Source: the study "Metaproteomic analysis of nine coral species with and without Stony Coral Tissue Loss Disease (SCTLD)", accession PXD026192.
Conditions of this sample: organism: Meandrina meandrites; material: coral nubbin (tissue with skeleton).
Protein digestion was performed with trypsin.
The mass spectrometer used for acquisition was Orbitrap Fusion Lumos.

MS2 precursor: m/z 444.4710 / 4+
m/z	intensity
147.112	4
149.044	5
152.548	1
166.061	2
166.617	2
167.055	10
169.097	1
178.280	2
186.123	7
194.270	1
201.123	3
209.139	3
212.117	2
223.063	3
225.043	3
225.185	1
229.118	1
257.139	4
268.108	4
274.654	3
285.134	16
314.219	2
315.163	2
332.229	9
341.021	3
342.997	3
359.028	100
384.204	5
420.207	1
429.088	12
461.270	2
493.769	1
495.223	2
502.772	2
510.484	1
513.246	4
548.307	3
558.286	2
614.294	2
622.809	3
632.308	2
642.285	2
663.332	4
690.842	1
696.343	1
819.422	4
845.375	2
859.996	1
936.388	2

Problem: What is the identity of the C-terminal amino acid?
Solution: It is lysine (K).

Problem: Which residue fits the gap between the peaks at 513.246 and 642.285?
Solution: Measured gap 129.039 versus residue mass 129.043: a match to glutamate (E).

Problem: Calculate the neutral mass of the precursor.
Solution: Applying (m/z − 1.00728) × 4 yields 1773.855 Da.

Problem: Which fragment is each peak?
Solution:
- y1, 147.112
- y3, 332.229
- y3++, 166.617
- y4, 461.270
- y5, 548.307
- y5++, 274.654
- y6, 663.332
- y8, 819.422
- y10++, 502.772
- y13++, 696.343
- b2, 285.134
- b3, 384.204
- b4, 513.246
- b5, 642.285
- b11++, 614.294
- y3-H2O, 314.219
- y10-H2O++, 493.769
- y11-H2O++, 558.286
- y12-H2O++, 622.809
- a2, 257.139
- int HVEE, 495.223

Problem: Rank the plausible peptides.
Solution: FHVEEEGKGVDSEGKK
Confidence: 0.99

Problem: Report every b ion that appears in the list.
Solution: b2, b3, b4, b5 and b11.